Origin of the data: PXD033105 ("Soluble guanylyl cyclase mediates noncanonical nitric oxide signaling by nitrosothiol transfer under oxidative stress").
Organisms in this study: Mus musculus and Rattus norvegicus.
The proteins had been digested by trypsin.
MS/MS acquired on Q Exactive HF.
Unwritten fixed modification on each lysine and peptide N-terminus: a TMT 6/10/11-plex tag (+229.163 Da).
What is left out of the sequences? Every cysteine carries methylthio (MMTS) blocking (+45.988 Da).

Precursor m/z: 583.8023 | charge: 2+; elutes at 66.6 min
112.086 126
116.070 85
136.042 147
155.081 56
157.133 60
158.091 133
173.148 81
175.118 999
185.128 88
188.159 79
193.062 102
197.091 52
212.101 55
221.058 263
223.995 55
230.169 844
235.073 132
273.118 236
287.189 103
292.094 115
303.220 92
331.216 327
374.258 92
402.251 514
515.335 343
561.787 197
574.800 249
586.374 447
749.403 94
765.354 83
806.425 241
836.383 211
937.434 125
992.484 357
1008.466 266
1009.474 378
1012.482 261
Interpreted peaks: y1 +R = 175.12, y7 = 765.35, y8 +A = 836.38, b1 +T = 331.22, b2 +A = 402.25, b3 +L = 515.34, b4 +A = 586.37, b5 +M[Dioxidation] = 749.40, b6 +G = 806.43, b8 +AD = 992.48, y1-NH3 = 158.09, y2-NH3 = 273.12, a1 = 303.22, a2 = 374.26, prec-H2O++ = 574.80, internal AL-CO = 157.13, internal AL = 185.13, internal M[Dioxidation]G-CO = 193.06, internal M[Dioxidation]G = 221.06, internal AM[Dioxidation] = 235.07, internal AM[Dioxidation]G = 292.09, Imm-R-NH3 = 112.09, whole tag = 230.17
Hits:
  TALAM[Dioxidation]GADR [0.90]
Modified residues: dioxidation on M5 | Theoretical neutral mass: 1165.5964 Da | Error: -5.5 ppm | Matched intensity: 76% | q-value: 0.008 | Order taken from the database: A7-D8